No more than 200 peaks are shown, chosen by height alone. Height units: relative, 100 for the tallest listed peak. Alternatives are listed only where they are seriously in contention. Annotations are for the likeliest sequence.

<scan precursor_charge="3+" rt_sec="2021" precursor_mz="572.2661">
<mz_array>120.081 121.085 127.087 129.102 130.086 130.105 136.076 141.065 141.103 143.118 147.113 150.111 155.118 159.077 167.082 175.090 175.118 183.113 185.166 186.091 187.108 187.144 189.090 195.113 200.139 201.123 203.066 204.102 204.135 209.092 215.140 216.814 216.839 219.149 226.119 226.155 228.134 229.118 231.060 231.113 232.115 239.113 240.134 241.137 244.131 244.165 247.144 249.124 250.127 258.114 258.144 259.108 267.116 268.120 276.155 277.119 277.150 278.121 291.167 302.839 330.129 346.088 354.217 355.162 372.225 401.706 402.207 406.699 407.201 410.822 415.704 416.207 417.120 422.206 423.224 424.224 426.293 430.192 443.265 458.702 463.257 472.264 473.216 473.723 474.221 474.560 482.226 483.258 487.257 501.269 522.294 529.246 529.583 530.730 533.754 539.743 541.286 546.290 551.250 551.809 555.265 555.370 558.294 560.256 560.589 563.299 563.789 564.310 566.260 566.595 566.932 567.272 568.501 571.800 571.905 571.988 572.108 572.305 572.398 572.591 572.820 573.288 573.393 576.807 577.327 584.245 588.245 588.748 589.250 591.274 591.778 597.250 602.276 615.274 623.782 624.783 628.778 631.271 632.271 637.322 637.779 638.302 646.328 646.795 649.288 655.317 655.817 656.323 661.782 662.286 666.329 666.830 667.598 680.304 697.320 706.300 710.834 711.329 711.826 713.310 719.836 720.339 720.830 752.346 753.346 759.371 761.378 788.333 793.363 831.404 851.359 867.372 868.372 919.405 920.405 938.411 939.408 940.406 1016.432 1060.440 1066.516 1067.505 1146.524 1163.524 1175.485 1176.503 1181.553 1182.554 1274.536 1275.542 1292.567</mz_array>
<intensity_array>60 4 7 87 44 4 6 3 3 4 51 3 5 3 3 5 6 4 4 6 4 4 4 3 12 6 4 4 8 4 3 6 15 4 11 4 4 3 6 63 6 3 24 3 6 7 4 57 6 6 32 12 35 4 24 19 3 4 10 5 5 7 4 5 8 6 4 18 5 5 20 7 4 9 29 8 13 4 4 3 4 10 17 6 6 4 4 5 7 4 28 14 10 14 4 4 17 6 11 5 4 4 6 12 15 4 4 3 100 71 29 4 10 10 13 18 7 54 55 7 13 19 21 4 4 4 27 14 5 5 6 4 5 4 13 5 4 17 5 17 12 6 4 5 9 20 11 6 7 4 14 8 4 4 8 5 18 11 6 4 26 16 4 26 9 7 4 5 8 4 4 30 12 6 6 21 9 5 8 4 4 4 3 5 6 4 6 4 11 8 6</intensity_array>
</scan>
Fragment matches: 147.113 = y1 +K | 276.155 = y2 +E | 423.224 = y3 +F | 522.294 = y4 +V | 637.322 = y5 +D | 752.346 = y6 +D | 867.372 = y7 +D | 938.411 = y8 +A | 1066.516 = y9 +K | 533.754 = y9++ | 1181.553 = y10 +D | 591.274 = y10++ | 655.317 = y11++ +K | 719.836 = y12++ +E | 793.363 = y13++ +F | 277.119 = b2 +EF | 649.288 = b5 +EKD | 482.226 = b8++ +KAD | 539.743 = b9++ +D | 597.250 = b10++ +D | 1292.567 = b11 +V | 646.795 = b11++ | 129.102 = y1-H2O | 130.086 = y1-NH3 | 258.144 = y2-H2O | 1163.524 = y10-H2O | 710.834 = y12-H2O++ | 259.108 = b2-H2O | 631.271 = b5-H2O | 759.371 = b6-H2O | 831.404 = b7-NH3 | 415.704 = b7-H2O++ | 473.216 = b8-H2O++ | 530.730 = b9-H2O++ | 1175.485 = b10-H2O | 588.245 = b10-H2O++ | 1274.536 = b11-H2O | 637.779 = b11-H2O++ | 249.124 = a2 | 566.260 = prec-H2O+++ | 200.139 = internal-KA | 203.066 = internal-DD-CO | 219.149 = internal-VF-CO | 231.060 = internal-DD | 244.131 = internal-KD | 247.144 = internal-VF | 330.129 = internal-DDV | 346.088 = internal-DDD | 372.225 = internal-KDK | 430.192 = internal-DKAD | 443.265 = internal-KDKA | 501.269 = internal-EKDK | 120.081 = imm(F) | 121.085 = imm(F) 13C | 130.105 = y1-H2O 13C | 250.127 = a2 13C | 278.121 = b2 13C | 416.207 = b7-H2O++ 13C | 424.224 = y3 13C | 566.595 = prec-H2O+++ 13C | 566.932 = prec-H2O+++ 13C2 | 567.272 = prec-H2O+++ 13C3 | 588.748 = b10-H2O++ 13C | 589.250 = b10-H2O++ 13C2 | 591.778 = y10++ 13C | 632.271 = b5-H2O 13C | 655.817 = y11++ 13C | 656.323 = y11++ 13C2 | 720.339 = y12++ 13C | 753.346 = y6 13C | 868.372 = y7 13C | 939.408 = y8 13C | 940.406 = y8 13C2 | 1182.554 = y10 13C | 1275.542 = b11-H2O 13C
Candidate sequences:
#1 EFEKDKADDDVFEK [secure, 99%]
Elemental formula: C75H111N17O29
Theoretical neutral mass: 1713.7734 Da
Matched intensity: 56%
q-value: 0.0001
Protein match: Eukaryotic translation initiation factor 4 gamma 3 (Eif4g3, Q80XI3)
Precursor neutral mass: 1713.776 Da
Order not shown by the fragments: none

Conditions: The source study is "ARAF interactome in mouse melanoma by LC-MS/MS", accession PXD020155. The biological material was derived from Mus musculus. The study asks which proteins bind ARAF in NRAS-mutated mouse melanoma cells. Endogenous ARAF was immunoprecipitated from ARAF-only cells (BRAF and CRAF double knockout, 5 replicates) and from control cells with shRNA knockdown of ARAF (4 replicates). The immune complexes were compared by label-free quantitative LC-MS/MS. Experimental condition: strain: NRAS-mutated mouse melanoma cells; material: cultured melanoma cells; medium: HAM F-12 with 10% fetal bovine serum; extract: anti-ARAF immunoprecipitation, on-bead tryptic digest. The protease used was trypsin. Mass spectrometer Q Exactive HF-X, fragmentation HCD.